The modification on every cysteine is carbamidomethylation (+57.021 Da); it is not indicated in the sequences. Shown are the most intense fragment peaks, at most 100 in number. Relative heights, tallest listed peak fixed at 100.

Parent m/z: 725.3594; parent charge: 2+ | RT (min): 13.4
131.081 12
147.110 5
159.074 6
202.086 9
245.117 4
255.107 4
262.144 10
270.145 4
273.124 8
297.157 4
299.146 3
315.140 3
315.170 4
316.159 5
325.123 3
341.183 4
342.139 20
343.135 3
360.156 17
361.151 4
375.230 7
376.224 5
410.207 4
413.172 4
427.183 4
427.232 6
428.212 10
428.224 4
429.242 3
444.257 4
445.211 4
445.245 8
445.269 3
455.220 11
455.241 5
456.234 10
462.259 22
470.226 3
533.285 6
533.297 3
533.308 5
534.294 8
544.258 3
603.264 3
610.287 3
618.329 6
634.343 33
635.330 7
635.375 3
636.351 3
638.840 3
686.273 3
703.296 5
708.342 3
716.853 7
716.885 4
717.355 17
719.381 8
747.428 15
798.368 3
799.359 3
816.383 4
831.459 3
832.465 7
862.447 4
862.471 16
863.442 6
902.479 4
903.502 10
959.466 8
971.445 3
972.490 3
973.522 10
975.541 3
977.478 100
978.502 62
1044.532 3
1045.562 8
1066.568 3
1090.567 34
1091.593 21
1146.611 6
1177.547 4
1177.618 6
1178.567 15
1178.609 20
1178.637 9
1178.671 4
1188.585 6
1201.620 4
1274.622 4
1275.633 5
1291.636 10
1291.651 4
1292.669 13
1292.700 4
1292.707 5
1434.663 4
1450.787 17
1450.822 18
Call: SANSIDDITASLDK
Confidence: 99%
Modifications: none; Elemental formula: C59H100N16O26; Theoretical neutral mass: 1448.6995 Da; Precursor error: +3.3 ppm; Matched intensity: 45%; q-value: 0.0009; Observed mass: 1448.704 Da
Fragment matches: 147.11 y1; 262.14 y2; 375.23 y3; 462.26 y4; 533.30 y5; 634.34 y6; 747.43 y7; 862.45 y8; 977.48 y9; 1090.57 y10; 1177.62 y11; 1291.64 y12; 159.07 b2; 273.12 b3; 360.16 b4; 703.30 b7; 816.38 b8; 1188.59 b12; 245.12 y2-NH3; 444.26 y4-H2O; 959.47 y9-H2O; 1274.62 y12-NH3; 255.11 b3-H2O; 342.14 b4-H2O; 455.22 b5-H2O; 686.27 b7-NH3; 798.37 b8-H2O; 799.36 b8-NH3; 971.45 b10-NH3; 131.08 a2; 716.85 parent-NH3^2; 297.16 internal NSI-H2O; 315.17 internal NSI; 1275.63 y12-NH3 M+1

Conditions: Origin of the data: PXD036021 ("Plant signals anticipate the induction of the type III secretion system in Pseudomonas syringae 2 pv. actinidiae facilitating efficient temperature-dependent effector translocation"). In terms of species, the sample is from Pseudomonas syringae. Protease for the digest: trypsin. Measurements were performed with TripleTOF 5600 as the instrument.